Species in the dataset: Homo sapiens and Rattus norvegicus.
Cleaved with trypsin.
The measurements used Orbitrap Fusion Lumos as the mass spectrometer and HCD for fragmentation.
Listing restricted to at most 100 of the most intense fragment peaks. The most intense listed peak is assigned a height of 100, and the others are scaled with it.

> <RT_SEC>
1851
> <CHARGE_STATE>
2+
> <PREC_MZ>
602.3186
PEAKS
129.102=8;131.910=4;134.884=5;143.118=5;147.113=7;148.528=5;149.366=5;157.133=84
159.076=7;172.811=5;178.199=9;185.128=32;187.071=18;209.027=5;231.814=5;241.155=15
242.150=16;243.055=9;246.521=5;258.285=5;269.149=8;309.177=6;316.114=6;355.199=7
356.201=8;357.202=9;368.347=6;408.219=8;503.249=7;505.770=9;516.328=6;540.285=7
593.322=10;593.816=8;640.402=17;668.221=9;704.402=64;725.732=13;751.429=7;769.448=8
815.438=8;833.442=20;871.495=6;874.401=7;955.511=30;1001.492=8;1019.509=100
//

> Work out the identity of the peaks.
ion	m/z
y_1-H2O+	129.102
y_1+	147.113
a_2+	157.133
GE-CO internal	159.076
b_2+	185.128
GE internal	187.071
b_3+	242.150
GEE internal	316.114
y_7-H2O++	408.219
y_6-CH4SO+	640.402
y_6+	704.402
y_7-CH4SO+	769.448
y_7-H2O+	815.438
y_7+	833.442
y_9-CH4SO+	955.511
y_9-H2O+	1001.492
y_9+	1019.509

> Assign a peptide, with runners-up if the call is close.
#1 ALGEEPLM(+15.99)SLK, 0.98

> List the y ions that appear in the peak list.
y1, y6, y7 and y9.

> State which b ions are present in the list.
b2 and b3.

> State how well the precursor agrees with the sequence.
Using the theoretical m/z of 602.3181, one obtains an error of +0.8 ppm.

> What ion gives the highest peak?
The ion y_9+ accounts for m/z 1019.509: the last 9 residues (GEEPLMSLK), charge 1+.